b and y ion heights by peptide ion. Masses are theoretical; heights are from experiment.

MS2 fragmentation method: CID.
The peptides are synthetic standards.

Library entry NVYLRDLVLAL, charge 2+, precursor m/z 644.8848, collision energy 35
peak 203.1390 / 40 y2, peak 214.1186 / 10 b2, peak 316.2231 / 70 y3, peak 377.1819 / 10 b3, peak 415.2915 / 40 y4, peak 487.2769 / 40 b8^2+
peak 538.3292 / 20 y9^2+, peak 543.8190 / 330 b9^2+, peak 579.3375 / 999 b10^2+, peak 587.8633 / 20 y10^2+, peak 799.5036 / 20 y7, peak 874.4781 / 80 b7
peak 912.5877 / 20 y8, peak 973.5466 / 290 b8, peak 1075.6510 / 80 y9, peak 1086.6306 / 170 b9, peak 1157.6677 / 20 b10

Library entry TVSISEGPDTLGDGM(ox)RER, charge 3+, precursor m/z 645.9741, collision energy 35
peak 201.1234 / 30 b2, peak 288.1554 / 10 b3, peak 617.3141 / 20 b6, peak 631.7933 / 30 y11^2+, peak 660.3041 / 100 y12^2+, peak 724.8254 / 60 y13^2+
peak 768.3414 / 240 y14^2+, peak 824.8834 / 70 y15^2+, peak 868.3994 / 999 y16^2+

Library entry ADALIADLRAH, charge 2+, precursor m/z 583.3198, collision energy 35
peak 187.0713 / 20 b2, peak 227.1139 / 40 y2, peak 258.1085 / 210 b3, peak 341.6852 / 20 y6^2+, peak 371.1925 / 310 b4, peak 383.2150 / 110 y3
peak 398.2272 / 80 y7^2+, peak 454.7693 / 150 y8^2+, peak 470.2665 / 30 b9^2+, peak 484.2766 / 210 b5, peak 490.2878 / 390 y9^2+, peak 496.2990 / 380 y4
peak 505.7851 / 330 b10^2+, peak 547.8013 / 50 y10^2+, peak 555.3137 / 230 b6, peak 611.3260 / 300 y5, peak 670.3406 / 120 b7, peak 682.3631 / 999 y6
peak 783.4247 / 30 b8, peak 795.4471 / 569 y7, peak 908.5312 / 30 y8, peak 939.5258 / 100 b9, peak 979.5684 / 10 y9, peak 1010.5629 / 220 b10

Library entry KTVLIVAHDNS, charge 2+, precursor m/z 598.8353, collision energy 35
peak 220.0928 / 40 y2, peak 230.1499 / 80 b2, peak 272.1115 / 10 y5^2+, peak 327.7311 / 20 b6^2+, peak 329.2183 / 40 b3, peak 335.1198 / 40 y3
peak 431.7791 / 60 b8^2+, peak 442.3024 / 190 b4, peak 472.1786 / 290 y4, peak 484.2640 / 100 y9^2+, peak 489.2926 / 310 b9^2+, peak 534.7878 / 70 y10^2+
peak 543.2158 / 519 y5, peak 546.3140 / 999 b10^2+, peak 555.3865 / 729 b5, peak 642.2842 / 679 y6, peak 654.4549 / 430 b6, peak 725.4920 / 210 b7
peak 755.3682 / 360 y7, peak 862.5509 / 240 b8, peak 868.4523 / 290 y8, peak 967.5208 / 240 y9, peak 977.5778 / 160 b9, peak 1068.5684 / 549 y10

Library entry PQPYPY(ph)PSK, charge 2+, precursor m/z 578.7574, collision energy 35
peak 226.1186 / 260 b2, peak 331.1976 / 40 y3, peak 466.2017 / 50 y7^2+, peak 486.2347 / 60 b4, peak 530.2310 / 20 y8^2+, peak 671.2800 / 100 y5
peak 826.3171 / 50 b6, peak 834.3433 / 20 y6, peak 931.3961 / 999 y7

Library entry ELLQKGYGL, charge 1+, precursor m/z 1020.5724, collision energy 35
peak 356.2180 / 30 b3, peak 409.2082 / 10 y4, peak 484.2766 / 140 b4, peak 537.3031 / 559 y5, peak 612.3715 / 130 b5, peak 665.3617 / 140 y6
peak 669.3930 / 250 b6, peak 778.4457 / 200 y7, peak 832.4564 / 999 b7, peak 889.4778 / 280 b8, peak 891.5298 / 100 y8

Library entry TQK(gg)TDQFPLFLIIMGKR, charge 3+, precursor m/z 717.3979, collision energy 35
peak 230.1135 / 120 b2, peak 246.1416 / 24 y4^2+, peak 287.1532 / 12 b4^2+, peak 302.6836 / 36 y5^2+, peak 303.2139 / 36 y2, peak 359.2256 / 108 y6^2+
peak 360.2354 / 193 y3, peak 415.7677 / 96 y7^2+, peak 472.2514 / 481 b3, peak 482.2302 / 72 b7^2+, peak 489.3019 / 156 y8^2+, peak 491.2759 / 349 y4
peak 530.7565 / 36 b8^2+, peak 545.8439 / 72 y9^2+, peak 573.2991 / 108 b4, peak 587.2986 / 108 b9^2+, peak 594.3703 / 349 y10^2+, peak 604.3599 / 686 y5
peak 660.8328 / 325 b10^2+, peak 667.9045 / 517 y11^2+, peak 688.3260 / 108 b5, peak 731.9338 / 253 y12^2+, peak 773.9169 / 108 b12^2+, peak 789.4473 / 674 y13^2+
peak 816.3846 / 144 b6, peak 830.5281 / 409 y7, peak 839.9711 / 951 y14^2+, peak 895.9791 / 108 b14^2+, peak 924.4899 / 60 b15^2+, peak 961.0400 / 999 y15^2+
peak 963.4531 / 325 b7, peak 977.5965 / 217 y8, peak 988.5374 / 60 b16^2+, peak 1025.0693 / 24 y16^2+, peak 1060.5059 / 36 b8, peak 1090.6805 / 48 y9
peak 1173.5898 / 48 b9, peak 1187.7333 / 253 y10, peak 1320.6583 / 12 b10, peak 1334.8018 / 24 y11, peak 1433.7423 / 12 b11, peak 1462.8602 / 24 y12

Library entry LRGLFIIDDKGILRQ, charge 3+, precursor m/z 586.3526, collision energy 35
peak 208.6344 / 40 y3^2+, peak 270.1924 / 70 b2, peak 293.6872 / 20 y5^2+, peak 303.1775 / 80 y2, peak 327.2139 / 20 b3, peak 350.7289 / 60 b6^2+
peak 357.7347 / 480 y6^2+, peak 407.2709 / 50 b7^2+, peak 415.2481 / 949 y7^2+, peak 416.2616 / 470 y3, peak 440.2980 / 390 b4, peak 464.7844 / 20 b8^2+
peak 472.7616 / 280 y8^2+, peak 522.2979 / 30 b9^2+, peak 529.3456 / 470 y4, peak 614.8561 / 80 b11^2+, peak 659.3799 / 30 y11^2+, peak 671.3981 / 120 b12^2+
peak 700.4504 / 859 b6, peak 714.4621 / 210 y6, peak 715.9219 / 50 y12^2+, peak 727.9401 / 50 b13^2+, peak 744.4327 / 160 y13^2+, peak 805.9907 / 220 b14^2+
peak 813.5345 / 549 b7, peak 829.4890 / 130 y7, peak 928.5615 / 999 b8, peak 944.5160 / 260 y8, peak 1043.5884 / 569 b9, peak 1057.6000 / 60 y9
peak 1171.6833 / 20 b10

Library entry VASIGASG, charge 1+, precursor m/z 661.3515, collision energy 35
peak 258.1448 / 100 b3, peak 291.1299 / 100 y4, peak 371.2289 / 416 b4, peak 404.2140 / 849 y5, peak 428.2504 / 316 b5, peak 491.2460 / 733 y6
peak 499.2875 / 999 b6, peak 562.2831 / 483 y7, peak 586.3195 / 799 b7

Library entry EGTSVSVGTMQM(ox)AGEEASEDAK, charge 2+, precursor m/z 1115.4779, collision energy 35
peak 333.1768 / 10 y3, peak 462.2195 / 40 y4, peak 474.2195 / 30 b5, peak 549.2515 / 160 y5, peak 561.2515 / 20 b6, peak 620.2886 / 100 y6
peak 660.3199 / 30 b7, peak 706.7870 / 10 y13^2+, peak 749.3312 / 120 y7, peak 785.8216 / 30 y15^2+, peak 818.3890 / 20 b9, peak 878.3738 / 260 y8
peak 928.4061 / 20 y18^2+, peak 935.3953 / 290 y9, peak 949.4295 / 40 b10, peak 971.9221 / 60 y19^2+, peak 1006.4324 / 230 y10, peak 1022.4459 / 40 y20^2+
peak 1050.9567 / 110 y21^2+, peak 1077.4882 / 40 b11, peak 1153.4678 / 210 y11, peak 1224.5236 / 20 b12, peak 1281.5264 / 200 y12, peak 1295.5607 / 40 b13
peak 1352.5820 / 40 b14, peak 1412.5668 / 200 y13, peak 1481.6246 / 50 b15, peak 1513.6145 / 140 y14, peak 1570.6360 / 999 y15, peak 1610.6672 / 60 b16
peak 1669.7043 / 150 y16, peak 1681.7043 / 60 b17, peak 1756.7365 / 400 y17, peak 1855.8048 / 20 y18, peak 1897.7791 / 20 b19

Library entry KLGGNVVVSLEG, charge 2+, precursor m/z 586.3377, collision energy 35
peak 205.0819 / 80 y2, peak 242.1863 / 20 b2, peak 318.1660 / 30 y3, peak 356.2292 / 20 b4, peak 405.1980 / 170 y4, peak 427.7584 / 40 b9^2+
peak 470.2722 / 70 b5, peak 484.3004 / 160 b10^2+, peak 504.2664 / 140 y5, peak 548.8217 / 999 b11^2+, peak 569.3406 / 180 b6, peak 603.3348 / 60 y6
peak 668.4090 / 190 b7, peak 702.4033 / 50 y7, peak 767.4774 / 480 b8, peak 854.5094 / 100 b9, peak 930.4891 / 50 y10, peak 967.5935 / 370 b10
peak 1043.5731 / 20 y11

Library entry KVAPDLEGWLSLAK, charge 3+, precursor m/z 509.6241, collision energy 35
peak 147.1128 / 10 y1, peak 198.6339 / 10 b4^2+, peak 218.1499 / 130 y2, peak 228.1707 / 50 b2, peak 256.1474 / 20 b5^2+, peak 266.1787 / 40 y5^2+
peak 299.2078 / 330 b3, peak 312.6894 / 150 b6^2+, peak 331.2340 / 200 y3, peak 359.2183 / 210 y6^2+, peak 377.2107 / 549 b7^2+, peak 387.7291 / 749 y7^2+
peak 396.2605 / 100 b4, peak 405.7214 / 400 b8^2+, peak 418.2660 / 779 y4, peak 452.2504 / 230 y8^2+, peak 498.7611 / 999 b9^2+, peak 531.3501 / 839 y5
peak 555.3031 / 659 b10^2+, peak 598.8192 / 320 b11^2+, peak 614.8323 / 110 y11^2+, peak 624.3715 / 420 b6, peak 650.3508 / 70 y12^2+, peak 655.3611 / 330 b12^2+
peak 690.8797 / 719 b13^2+, peak 699.8850 / 80 y13^2+, peak 717.4294 / 350 y6, peak 753.4141 / 420 b7, peak 774.4509 / 929 y7, peak 810.4356 / 170 b8
peak 903.4935 / 80 y8, peak 996.5149 / 40 b9

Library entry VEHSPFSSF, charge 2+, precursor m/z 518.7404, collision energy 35
peak 166.0863 / 599 y1, peak 229.1183 / 30 b2, peak 253.1183 / 709 y2, peak 340.1503 / 250 y3, peak 349.1689 / 20 b6^2+, peak 366.1772 / 90 b3
peak 392.6848 / 50 b7^2+, peak 404.6848 / 160 y7^2+, peak 436.2009 / 969 b8^2+, peak 453.2092 / 200 b4, peak 469.2061 / 40 y8^2+, peak 487.2187 / 230 y4
peak 550.2620 / 30 b5, peak 584.2715 / 150 y5, peak 671.3035 / 90 y6, peak 697.3304 / 929 b6, peak 784.3624 / 829 b7, peak 808.3624 / 50 y7
peak 871.3945 / 999 b8, peak 937.4050 / 10 y8